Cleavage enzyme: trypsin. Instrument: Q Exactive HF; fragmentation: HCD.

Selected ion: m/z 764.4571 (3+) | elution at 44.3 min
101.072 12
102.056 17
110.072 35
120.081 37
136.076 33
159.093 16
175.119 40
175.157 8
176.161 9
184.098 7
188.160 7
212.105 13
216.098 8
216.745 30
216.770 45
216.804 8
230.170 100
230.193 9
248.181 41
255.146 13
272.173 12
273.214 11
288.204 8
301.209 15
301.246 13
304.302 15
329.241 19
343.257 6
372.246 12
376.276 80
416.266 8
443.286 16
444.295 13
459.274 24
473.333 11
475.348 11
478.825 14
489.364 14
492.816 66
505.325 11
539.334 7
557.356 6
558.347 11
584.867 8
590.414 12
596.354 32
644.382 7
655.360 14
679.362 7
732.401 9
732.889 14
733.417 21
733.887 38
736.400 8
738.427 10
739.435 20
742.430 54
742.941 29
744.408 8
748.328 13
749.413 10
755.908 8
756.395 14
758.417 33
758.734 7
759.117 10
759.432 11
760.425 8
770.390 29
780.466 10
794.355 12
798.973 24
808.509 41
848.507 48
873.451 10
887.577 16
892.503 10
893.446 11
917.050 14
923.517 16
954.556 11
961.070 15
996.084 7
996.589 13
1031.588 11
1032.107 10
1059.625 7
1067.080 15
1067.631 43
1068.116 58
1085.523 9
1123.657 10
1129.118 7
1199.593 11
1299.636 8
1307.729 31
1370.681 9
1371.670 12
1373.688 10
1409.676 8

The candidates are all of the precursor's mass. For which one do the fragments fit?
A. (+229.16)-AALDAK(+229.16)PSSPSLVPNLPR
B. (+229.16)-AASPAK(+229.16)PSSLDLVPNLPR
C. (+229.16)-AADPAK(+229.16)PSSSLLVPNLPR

Answer: B, (+229.16)-AASPAK(+229.16)PSSLDLVPNLPR. The matched b and y ions number 10 for A, 17 for B and 11 for C.

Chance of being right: 0.99
Fragment annotation: 175.119 -> y1+, 230.170 -> cleaved tag, 255.146 -> y2-NH3+, 272.173 -> y2+, 273.214 -> a1+, 301.209 -> b1+, 372.246 -> b2+, 459.274 -> b3+, 492.816 -> b6++, 584.867 -> b8++, 596.354 -> y5+, 733.417 -> b11-H2O++, 742.430 -> b11++, 798.973 -> b12++, 808.509 -> y7+, 848.507 -> b13++, 917.050 -> y15++, 923.517 -> y8+, 996.084 -> y17++, 996.589 -> y17++ 13C, 1123.657 -> y10+, 1307.729 -> y12+